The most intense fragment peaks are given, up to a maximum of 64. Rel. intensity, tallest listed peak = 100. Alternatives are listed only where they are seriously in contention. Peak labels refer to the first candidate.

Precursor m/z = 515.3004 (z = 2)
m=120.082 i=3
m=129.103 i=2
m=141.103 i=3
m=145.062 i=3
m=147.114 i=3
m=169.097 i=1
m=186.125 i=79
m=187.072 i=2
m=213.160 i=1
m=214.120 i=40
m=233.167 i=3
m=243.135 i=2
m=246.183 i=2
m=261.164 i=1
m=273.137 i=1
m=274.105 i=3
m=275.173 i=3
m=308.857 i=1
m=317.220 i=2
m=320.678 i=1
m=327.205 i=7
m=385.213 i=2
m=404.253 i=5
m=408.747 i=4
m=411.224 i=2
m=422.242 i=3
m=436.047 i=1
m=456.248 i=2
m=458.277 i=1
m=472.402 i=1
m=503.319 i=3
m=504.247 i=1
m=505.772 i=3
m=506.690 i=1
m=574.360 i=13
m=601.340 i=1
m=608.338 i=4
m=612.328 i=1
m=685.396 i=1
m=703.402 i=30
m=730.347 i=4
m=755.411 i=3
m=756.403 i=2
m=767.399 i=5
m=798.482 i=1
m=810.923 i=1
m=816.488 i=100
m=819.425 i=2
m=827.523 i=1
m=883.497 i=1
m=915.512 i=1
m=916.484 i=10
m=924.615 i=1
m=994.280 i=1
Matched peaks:
- 147.114: y1 +K
- 246.183: y2 +V
- 317.220: y3 +A
- 404.253: y4 +S
- 503.319: y5 +V
- 574.360: y6 +A
- 703.402: y7 +E
- 816.488: y8 +L
- 408.747: y8++
- 214.120: b2 +[Carbamidomethyl]-GV
- 327.205: b3 +L
- 456.248: b4 +E
- 883.497: b9
- 129.103: y1-H2O
- 685.396: y7-H2O
- 798.482: y8-H2O
- 608.338: b6-H2O
- 186.125: a2
- 213.160: VL internal
- 243.135: LE internal
Top hit: [Carbamidomethyl]-GVLEAVSAVK (0.65) / something unlisted (0.35)

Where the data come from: The sample comes from Diplonema papillatum. Conditions of this sample: strain: ATCC 50162; material: cells; medium: ocean salt medium with 1% horse serum and 0.04% yeast extract; time: late exponential phase. Protease used: trypsin. Instrument of acquisition: LTQ Orbitrap Elite. Fragments with a clear isotope pattern were recalculated as singly charged ions.